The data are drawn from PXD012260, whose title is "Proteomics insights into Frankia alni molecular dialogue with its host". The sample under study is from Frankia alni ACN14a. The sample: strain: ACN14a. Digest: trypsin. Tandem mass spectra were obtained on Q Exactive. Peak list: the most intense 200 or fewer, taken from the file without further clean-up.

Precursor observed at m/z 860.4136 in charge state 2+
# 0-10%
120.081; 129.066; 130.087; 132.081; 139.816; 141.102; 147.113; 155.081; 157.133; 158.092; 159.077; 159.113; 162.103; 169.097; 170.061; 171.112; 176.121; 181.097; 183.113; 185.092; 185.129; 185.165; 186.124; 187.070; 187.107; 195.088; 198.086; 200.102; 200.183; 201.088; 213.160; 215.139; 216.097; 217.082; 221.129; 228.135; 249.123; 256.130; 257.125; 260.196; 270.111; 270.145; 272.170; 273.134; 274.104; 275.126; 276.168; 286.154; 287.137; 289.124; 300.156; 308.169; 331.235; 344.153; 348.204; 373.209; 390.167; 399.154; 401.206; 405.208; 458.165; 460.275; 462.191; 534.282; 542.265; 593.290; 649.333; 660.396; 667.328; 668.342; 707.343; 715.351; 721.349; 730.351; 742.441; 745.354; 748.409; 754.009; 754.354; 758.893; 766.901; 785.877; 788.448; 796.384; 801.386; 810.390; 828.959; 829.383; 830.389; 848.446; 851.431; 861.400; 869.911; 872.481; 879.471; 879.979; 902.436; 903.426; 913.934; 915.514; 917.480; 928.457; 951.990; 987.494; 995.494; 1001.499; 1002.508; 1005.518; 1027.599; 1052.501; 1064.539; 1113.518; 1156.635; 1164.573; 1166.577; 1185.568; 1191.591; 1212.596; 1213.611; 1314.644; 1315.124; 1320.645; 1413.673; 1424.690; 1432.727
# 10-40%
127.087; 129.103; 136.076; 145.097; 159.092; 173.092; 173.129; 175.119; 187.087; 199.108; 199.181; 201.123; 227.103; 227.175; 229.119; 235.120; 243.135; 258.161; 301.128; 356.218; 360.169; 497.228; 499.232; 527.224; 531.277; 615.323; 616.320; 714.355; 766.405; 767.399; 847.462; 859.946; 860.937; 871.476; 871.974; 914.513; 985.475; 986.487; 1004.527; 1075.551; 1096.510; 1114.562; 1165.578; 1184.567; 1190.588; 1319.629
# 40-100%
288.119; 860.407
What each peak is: 147.113 is y(1) +K; 260.196 is y(2) +L; 331.235 is y(3) +A; 460.275 is y(4) +E; 660.396 is y(6) +SL; 788.448 is y(7) +Q; 1004.527 is y(9) +SE; 1075.551 is y(10) +A; 1190.588 is y(11) +D; 1319.629 is y(12) +E; 1432.727 is y(13) +I; 173.092 is b(2) +TA; 288.119 is b(3) +D; 401.206 is b(4) +I; 129.103 is y(1)-H2O; 130.087 is y(1)-NH3; 801.386 is y(15)-NH3++; 155.081 is b(2)-H2O; 270.111 is b(3)-H2O; 145.097 is a(2); 373.209 is a(4); 289.124 is b(3) 13C; 1191.591 is y(11) 13C
Call: TADIEDASEQSLEALK [probable]
Intensity explained: 17% | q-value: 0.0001 | Protein match: dUTPase (FRAAL2122, Q0RNW5) | Protein positions: 10-25 | Species: Frankia alni | Measured neutral mass: 1718.813 Da